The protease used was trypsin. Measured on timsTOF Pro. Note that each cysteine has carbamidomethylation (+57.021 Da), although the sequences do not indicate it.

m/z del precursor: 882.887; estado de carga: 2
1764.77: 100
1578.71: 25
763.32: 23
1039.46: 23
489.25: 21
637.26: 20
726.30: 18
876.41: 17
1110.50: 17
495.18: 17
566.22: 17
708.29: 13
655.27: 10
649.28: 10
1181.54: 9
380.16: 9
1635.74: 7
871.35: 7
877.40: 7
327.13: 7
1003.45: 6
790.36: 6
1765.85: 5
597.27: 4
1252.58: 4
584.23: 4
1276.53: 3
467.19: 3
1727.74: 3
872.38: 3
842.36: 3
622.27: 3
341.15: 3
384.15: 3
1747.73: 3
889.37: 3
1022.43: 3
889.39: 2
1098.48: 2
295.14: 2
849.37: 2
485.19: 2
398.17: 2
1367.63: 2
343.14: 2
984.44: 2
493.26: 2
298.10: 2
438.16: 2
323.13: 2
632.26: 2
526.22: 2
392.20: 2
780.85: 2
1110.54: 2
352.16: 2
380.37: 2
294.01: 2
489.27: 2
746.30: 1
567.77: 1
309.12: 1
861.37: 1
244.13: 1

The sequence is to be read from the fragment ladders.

At charge 2+, a precursor m/z of 882.887 gives a neutral mass of 1763.759 Da.

y ions, from the C-terminus, starting at water plus a proton (19.018):
y? 392.20: +373.18 = an unresolved gap
y? 489.25: +97.05 = P
y? 649.28: +160.03 = C(+57.02)
y? 763.32: +114.04 = N
y? 876.41: +113.09 = L/I
y? 1039.46: +163.05 = Y
y? 1110.50: +71.04 = A
y? 1181.54: +71.04 = A
y? 1252.58: +71.04 = A
y? 1578.71: +326.13 = possibly Y + Y
y? 1635.74: +57.03 = G
From the last y ion up to MH+: 129.03 = E

Start at 1.007 (a proton) and follow the b series from the N-terminus:
b? 341.15: +340.14 = an unresolved gap
b? 398.17: +57.02 = G
b? 584.23: +186.06 = possibly W, or A + D, or E + G (order not shown)
b? 655.27: +71.04 = A
b? 726.30: +71.03 = A
b? 889.37: +163.07 = Y
b? 1276.53: +387.16 = an unresolved gap

Across the two ladders, b 341.15 to the complement of y 1578.71: 154.09 = possibly G + P (order not shown)
Across the two ladders, b 398.17 to the complement of y 1252.58: 115.02 = D

Putting the steps together: EG[gap 154.09]GDAAAYLNCP[gap 373.18]. This is not a full sequence. Read L as L or I.

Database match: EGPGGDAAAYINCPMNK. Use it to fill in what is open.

154.09 Da is PG, whose residues add up to 154.074.
373.18 Da is MNK, whose residues add up to 373.178.
Total: 1763.761 Da calculated, 1763.759 Da from the precursor.

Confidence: 99%
Peak annotations: 392.20 y3; 489.25 y4; 649.28 y5; 763.32 y6; 876.41 y7; 1039.46 y8; 1110.50 y9; 1181.54 y10; 1252.58 y11; 1367.63 y12; 1578.71 y15; 1635.74 y16; 341.15 b4; 398.17 b5; 584.23 b7; 655.27 b8; 726.30 b9; 889.37 b10; 1276.53 b13; 244.13 y2-NH3; 632.26 y5-NH3; 746.30 y6-NH3; 1022.43 y8-NH3; 780.85 y15-H2O²⁺; 323.13 b4-H2O; 380.16 b5-H2O; 495.18 b6-H2O; 566.22 b7-H2O; 637.26 b8-H2O; 708.29 b9-H2O; 871.35 b10-H2O; 984.44 b11-H2O; 1098.48 b12-H2O; 861.37 a10; 1764.77 prec; 327.13 int(PGGD); 343.14 int(PMN)